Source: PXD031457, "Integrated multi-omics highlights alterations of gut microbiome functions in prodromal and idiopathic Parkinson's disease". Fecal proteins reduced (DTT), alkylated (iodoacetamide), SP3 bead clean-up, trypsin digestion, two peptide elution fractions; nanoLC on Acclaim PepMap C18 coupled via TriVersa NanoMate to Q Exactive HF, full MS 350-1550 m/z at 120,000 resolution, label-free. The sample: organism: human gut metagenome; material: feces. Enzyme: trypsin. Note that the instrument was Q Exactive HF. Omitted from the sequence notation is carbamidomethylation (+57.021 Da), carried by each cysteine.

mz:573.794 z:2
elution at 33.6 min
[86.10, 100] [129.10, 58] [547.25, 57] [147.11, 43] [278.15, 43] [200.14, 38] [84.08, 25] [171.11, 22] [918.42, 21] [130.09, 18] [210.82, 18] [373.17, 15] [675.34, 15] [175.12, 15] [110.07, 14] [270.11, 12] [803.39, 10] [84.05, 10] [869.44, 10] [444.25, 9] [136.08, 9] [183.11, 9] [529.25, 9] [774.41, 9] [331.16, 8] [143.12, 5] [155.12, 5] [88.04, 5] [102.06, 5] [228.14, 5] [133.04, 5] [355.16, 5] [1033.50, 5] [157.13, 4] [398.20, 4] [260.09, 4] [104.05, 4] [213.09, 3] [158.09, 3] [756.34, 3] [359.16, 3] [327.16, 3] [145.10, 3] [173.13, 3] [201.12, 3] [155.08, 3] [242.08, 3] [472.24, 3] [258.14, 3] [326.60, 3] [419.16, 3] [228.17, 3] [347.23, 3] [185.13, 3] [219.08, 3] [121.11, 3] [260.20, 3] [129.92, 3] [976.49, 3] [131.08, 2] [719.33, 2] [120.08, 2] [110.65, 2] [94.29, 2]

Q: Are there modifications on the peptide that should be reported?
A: No reportable modification.

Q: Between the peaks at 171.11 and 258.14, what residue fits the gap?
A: They sit 87.03 apart, and that matches serine (S) (residue mass 87.03).

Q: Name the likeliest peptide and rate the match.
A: LGSDVKPGDMK (secure)

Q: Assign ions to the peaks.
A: y1 = 147.11 | y2 = 278.15 | y5 = 547.25 | y6 = 675.34 | y7 = 774.41 | y9 = 976.49 | y10 = 1033.50 | b2 = 171.11 | b3 = 258.14 | b4 = 373.17 | b5 = 472.24 | b9 = 869.44 | y1-H2O = 129.10 | y1-NH3 = 130.09 | y5-H2O = 529.25 | b4-H2O = 355.16 | a2 = 143.12 | a5 = 444.25 | internal-PG = 155.08 | internal-VK = 228.17 | internal-GSD-H2O = 242.08 | internal-GSD = 260.09 | internal-PGD = 270.11 | internal-GSDV = 359.16 | internal-KPGD = 398.20 | imm(K-NH3) = 84.08 | imm(L/I) = 86.10 | imm(D) = 88.04 | imm(M) = 104.05

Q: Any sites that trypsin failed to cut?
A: Count: 0.

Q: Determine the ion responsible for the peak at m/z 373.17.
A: m/z 373.17 is b4: the first 4 residues (LGSD), charge 1+.